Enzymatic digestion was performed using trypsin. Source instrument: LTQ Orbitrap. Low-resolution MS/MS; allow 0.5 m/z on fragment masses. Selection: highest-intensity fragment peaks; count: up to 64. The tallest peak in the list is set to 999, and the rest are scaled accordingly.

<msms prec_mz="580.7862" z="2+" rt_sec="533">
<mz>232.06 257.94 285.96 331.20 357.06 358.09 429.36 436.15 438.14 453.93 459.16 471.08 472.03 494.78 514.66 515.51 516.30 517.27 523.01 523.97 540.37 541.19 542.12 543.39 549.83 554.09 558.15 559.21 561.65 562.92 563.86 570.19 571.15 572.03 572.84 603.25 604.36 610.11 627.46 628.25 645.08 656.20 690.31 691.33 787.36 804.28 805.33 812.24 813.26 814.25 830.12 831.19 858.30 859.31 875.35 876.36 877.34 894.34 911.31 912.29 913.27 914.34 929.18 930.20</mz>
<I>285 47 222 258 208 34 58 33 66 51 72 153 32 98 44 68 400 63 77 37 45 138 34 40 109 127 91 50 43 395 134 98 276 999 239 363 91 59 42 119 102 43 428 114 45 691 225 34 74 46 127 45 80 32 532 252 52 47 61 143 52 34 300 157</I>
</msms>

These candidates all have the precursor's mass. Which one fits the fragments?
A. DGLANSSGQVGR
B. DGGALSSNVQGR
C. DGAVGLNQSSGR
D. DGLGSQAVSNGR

A (DGLANSSGQVGR). Looking at matched b and y ions, we get 18 for A, 6 for B, 6 for C and 9 for D.

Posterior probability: 99%
Annotation: y2 at 232.06, y3 at 331.20, y4 at 459.16, y5 at 516.30, y6 at 603.25, y7 at 690.31, y8 at 804.28, y9 at 875.35, y9^2 at 438.14, y10^2 at 494.78, b3 at 285.96, b4 at 357.06, b5 at 471.08, b6 at 558.15, b7 at 645.08, y8-NH3 at 787.36, y9-NH3 at 858.30, b6-NH3 at 541.19, b7-NH3 at 628.25, b9-H2O at 812.24, b9-NH3 at 813.26, b10-H2O at 911.31, b10-NH3 at 912.29, precursor-H2O^2 at 572.03, b4+i at 358.09, b5+i at 472.03, y5+i at 517.27, b6-NH3+i at 542.12, y6+i at 604.36, y7+i at 691.33, y8+i at 805.33, b9-NH3+i at 814.25, y9-NH3+i at 859.31, y9+i at 876.36, b10-NH3+i at 913.27